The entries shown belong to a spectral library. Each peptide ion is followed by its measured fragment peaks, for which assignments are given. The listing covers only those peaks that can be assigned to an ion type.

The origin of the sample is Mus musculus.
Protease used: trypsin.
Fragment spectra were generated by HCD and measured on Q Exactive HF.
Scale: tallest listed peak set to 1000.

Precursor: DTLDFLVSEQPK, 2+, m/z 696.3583
101.071|287 = imm Q
102.055|160 = imm E
120.081|1000 = imm F
129.102|502 = y_1-H2O
130.087|193 = y_1-NH3
147.113|454 = y_1
189.087|536 = a_2
199.071|238 = b_2-H2O
217.082|426 = b_2
244.165|284 = y_2
588.301|152 = y_5
687.370|175 = y_6
800.446|122 = y_7
Conf.: secure

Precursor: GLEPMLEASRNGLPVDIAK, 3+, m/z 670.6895
102.055|223 = imm E
129.102|259 = y_1-H2O
130.087|139 = y_1-NH3
143.118|1000 = a_2
147.113|309 = y_1
153.102|110 = b_2-H2O
171.113|674 = b_2
201.106|158 = int. PM-CO
218.150|201 = y_2
229.099|173 = int. PM
272.161|206 = a_3
312.155|208 = int. PVD
331.234|186 = y_3
425.236|95 = int. LPVD
446.261|107 = y_4
570.978|206 = y_16^3
620.852|154 = y_12^2
642.382|395 = y_6
685.373|244 = y_13^2
741.917|374 = y_14^2
807.437|244 = y_15^2
855.964|719 = y_16^2
911.482|100 = y_17-H2O^2
Conf.: probable

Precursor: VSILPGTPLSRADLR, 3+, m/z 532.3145
155.081|43 = int. PG
159.112|66 = a_2
169.098|27 = b_2-H2O
173.129|44 = int. SI-CO
175.119|81 = y_1
187.108|128 = b_2
201.123|58 = int. SI
256.129|39 = int. PGT
282.181|416 = b_3-H2O
288.203|1000 = y_2
300.191|139 = b_3
314.208|36 = int. SIL
464.274|50 = y_8^2
543.307|59 = y_10^2
582.828|36 = y_11-H2O^2
583.320|57 = y_11-NH3^2
591.833|932 = y_11^2
648.374|182 = y_12^2
704.917|83 = y_13^2
748.434|93 = y_14^2
910.506|43 = y_8-NH3
Conf.: secure